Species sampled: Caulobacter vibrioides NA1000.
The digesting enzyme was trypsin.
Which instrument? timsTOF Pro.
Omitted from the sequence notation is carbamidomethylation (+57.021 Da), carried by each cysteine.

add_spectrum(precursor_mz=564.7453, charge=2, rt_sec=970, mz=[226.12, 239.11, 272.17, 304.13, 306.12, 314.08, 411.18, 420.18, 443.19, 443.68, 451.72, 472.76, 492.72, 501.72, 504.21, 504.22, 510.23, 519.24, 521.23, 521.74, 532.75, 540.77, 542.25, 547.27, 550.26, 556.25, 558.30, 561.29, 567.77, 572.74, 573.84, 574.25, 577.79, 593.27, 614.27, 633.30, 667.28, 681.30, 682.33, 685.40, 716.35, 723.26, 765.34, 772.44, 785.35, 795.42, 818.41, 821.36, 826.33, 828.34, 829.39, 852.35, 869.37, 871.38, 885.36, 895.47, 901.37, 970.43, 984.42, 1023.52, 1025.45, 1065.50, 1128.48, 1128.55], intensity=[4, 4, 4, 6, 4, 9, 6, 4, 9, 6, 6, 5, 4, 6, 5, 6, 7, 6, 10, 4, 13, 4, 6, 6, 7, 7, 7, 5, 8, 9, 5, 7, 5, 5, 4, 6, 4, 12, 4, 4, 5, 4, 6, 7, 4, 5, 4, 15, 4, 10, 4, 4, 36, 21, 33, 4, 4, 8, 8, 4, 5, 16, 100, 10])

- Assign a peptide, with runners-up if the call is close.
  {"SGVGM[Oxidation]MDCKK": 0.95}

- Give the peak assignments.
  550.26: y4
681.30: y5
828.34: y6
885.36: y7
443.19: y7(2+)
984.42: y8
492.72: y8(2+)
521.23: y9(2+)
821.36: y7-CH4SO
226.12: b3-H2O
532.75: precursor-CH4SO(2+)
1128.48: precursor

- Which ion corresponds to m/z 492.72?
  The ion at m/z 492.72 is y8(2+), corresponding to the last 8 residues (VGMMDCKK), charge 2+.

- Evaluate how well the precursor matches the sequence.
  Theoretical m/z 564.7459; mass error -1.1 ppm.

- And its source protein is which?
  Elongation factor Ts (tsf, B8GWS2), residues 16 to 25.

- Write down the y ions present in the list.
  y4, y5, y6, y7, y8 and y9.